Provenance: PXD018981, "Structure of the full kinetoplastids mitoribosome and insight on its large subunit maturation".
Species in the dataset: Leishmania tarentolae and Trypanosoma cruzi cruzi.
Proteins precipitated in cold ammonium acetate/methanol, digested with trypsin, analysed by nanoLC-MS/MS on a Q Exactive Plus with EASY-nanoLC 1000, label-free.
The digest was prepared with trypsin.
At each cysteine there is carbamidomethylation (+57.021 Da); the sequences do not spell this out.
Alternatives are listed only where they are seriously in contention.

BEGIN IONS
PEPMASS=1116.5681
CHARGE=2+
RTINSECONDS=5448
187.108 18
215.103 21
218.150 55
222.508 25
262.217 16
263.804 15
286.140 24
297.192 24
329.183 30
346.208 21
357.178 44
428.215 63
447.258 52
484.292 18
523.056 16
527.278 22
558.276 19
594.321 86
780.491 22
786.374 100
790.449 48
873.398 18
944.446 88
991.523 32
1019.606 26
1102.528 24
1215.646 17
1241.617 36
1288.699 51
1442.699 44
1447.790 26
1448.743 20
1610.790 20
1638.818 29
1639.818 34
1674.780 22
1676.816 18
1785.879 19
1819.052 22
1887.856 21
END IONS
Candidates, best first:
#1 SERGQIDSAPSLGGSPVFTQAK [0.90]
Molecular formula: C95H154N28O34; Calculated mass: 2231.1182 Da; Mass error: +1.5 ppm; Share of listed intensity explained: 60%; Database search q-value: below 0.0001; From protein: Uncharacterized protein (LtaPh_2108900, A0A640KGJ5); Position in protein: 62-83; Protein's organism: Leishmania tarentolae; Measured neutral mass: 2231.122 Da
Peak assignments:
  218.150 y2
  329.183 y3-17
  346.208 y3
  357.178 int. QID
  447.258 y4
  594.321 y5
  786.374 b7
  790.449 y7
  873.398 b8
  944.446 b9
  991.523 y10
  1241.617 b12
  1288.699 y13
  1442.699 b15
  1638.818 b17
  1639.818 b17+i
  1785.879 b18